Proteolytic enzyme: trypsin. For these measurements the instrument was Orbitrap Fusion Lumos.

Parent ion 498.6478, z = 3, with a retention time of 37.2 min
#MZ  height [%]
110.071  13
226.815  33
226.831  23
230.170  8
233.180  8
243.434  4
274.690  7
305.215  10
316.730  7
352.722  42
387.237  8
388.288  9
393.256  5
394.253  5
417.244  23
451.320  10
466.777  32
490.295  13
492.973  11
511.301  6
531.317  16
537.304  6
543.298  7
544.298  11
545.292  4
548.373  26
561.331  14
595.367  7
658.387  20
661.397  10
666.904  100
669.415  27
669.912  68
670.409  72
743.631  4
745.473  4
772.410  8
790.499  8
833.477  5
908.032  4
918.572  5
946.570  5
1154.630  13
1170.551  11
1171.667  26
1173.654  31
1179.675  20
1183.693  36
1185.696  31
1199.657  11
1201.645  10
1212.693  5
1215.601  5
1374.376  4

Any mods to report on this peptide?
Yes, a TMTpro tag on K2 and a TMTpro tag on K7.

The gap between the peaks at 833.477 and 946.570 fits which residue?
Observed 113.093, residue mass 113.084, matched to leucine or isoleucine (L/I).

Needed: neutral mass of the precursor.
The value is 1492.922 Da, the product of (m/z − 1.00728) and 3.

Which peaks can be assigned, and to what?
451.320 y1 +K[TMTpro], 548.373 y2 +P, 274.690 y2^2, 790.499 y4 +EL, 669.415 y6^2 +K[TMTpro]D, 352.722 b3^2 +RK[TMTpro]D, 833.477 b4 +E, 417.244 b4^2, 946.570 b5 +L, 387.237 y4-NH3^2, 918.572 a5, 492.973 p-NH3^3, 305.215 intact tag

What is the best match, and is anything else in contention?
RK[TMTpro]DELPK[TMTpro] - 95%

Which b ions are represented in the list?
b3, b4 and b5.